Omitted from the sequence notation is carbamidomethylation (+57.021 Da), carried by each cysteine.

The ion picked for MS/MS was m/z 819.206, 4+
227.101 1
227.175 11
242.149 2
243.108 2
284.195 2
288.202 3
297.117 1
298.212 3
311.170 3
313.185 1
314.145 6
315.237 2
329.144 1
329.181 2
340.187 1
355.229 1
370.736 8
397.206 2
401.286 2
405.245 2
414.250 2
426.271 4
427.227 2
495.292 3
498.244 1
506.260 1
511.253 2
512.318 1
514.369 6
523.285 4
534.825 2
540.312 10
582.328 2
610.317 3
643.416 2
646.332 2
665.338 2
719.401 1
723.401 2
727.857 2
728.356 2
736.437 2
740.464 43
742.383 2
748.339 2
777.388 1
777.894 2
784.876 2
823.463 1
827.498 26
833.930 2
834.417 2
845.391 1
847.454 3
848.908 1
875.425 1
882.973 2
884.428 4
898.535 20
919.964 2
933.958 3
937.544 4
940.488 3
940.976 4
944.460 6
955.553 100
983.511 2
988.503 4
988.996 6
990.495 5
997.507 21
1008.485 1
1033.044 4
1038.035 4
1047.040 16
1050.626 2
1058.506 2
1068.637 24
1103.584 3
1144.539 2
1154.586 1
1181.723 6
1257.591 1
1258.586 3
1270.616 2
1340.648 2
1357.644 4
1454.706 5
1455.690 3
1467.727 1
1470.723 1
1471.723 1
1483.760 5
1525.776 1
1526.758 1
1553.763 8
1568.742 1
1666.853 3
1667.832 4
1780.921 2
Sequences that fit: {"LIAQNPVSYNFHVPLADGGVLLGASPELLLR": 0.99}
Modified residues: none
Chemical formula: C151H241N39O42
Intensity explained: 77%
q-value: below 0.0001
Protein's organism: Escherichia coli
Stretches of unproven order: P6-V7, Y9-V13, P14-L15, L30-R31
Annotated peaks:
  288.202 y2
  401.286 y3
  514.369 y4
  643.416 y5
  740.464 y6
  370.736 y6(2+)
  827.498 y7
  414.250 y7(2+)
  898.535 y8
  955.553 y9
  1068.637 y10
  534.825 y10(2+)
  1181.723 y11
  227.175 b2
  298.212 b3
  426.271 b4
  540.312 b5
  736.437 b7
  823.463 b8
  1483.760 b13
  742.383 b13(2+)
  847.454 b15(2+)
  882.973 b16(2+)
  940.488 b17(2+)
  997.507 b19(2+)
  1047.040 b20(2+)
  1103.584 b21(2+)
  405.245 y7-18(2+)
  937.544 y9-18
  1050.626 y10-18
  523.285 b5-17
  719.401 b7-17
  988.503 b19-18(2+)
  988.996 b19-17(2+)
  1038.035 b20-18(2+)
  512.318 a5
  227.101 internal-PE
  242.149 internal-LGA
  243.108 internal-QN
  284.195 internal-LLG
  311.170 internal-NPV
  313.185 internal-IAQ
  314.145 internal-AQN
  329.144 internal-DGGV
  329.181 internal-LGAS
  340.187 internal-PEL
  397.206 internal-PLAD
  427.227 internal-IAQN
  498.244 internal-NFHV
  511.253 internal-PLADGG

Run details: Organisms in this study: Escherichia coli and Bacillus subtilis subsp. subtilis 6051-HGW. Sample details: strain: K12; material: cells; medium: M9 minimal medium with glucose; treatment: glucose-2-13C labeling; dose: 0% 13C2 glucose (natural abundance). The digesting enzyme was trypsin. Measured on Q Exactive Plus (HCD).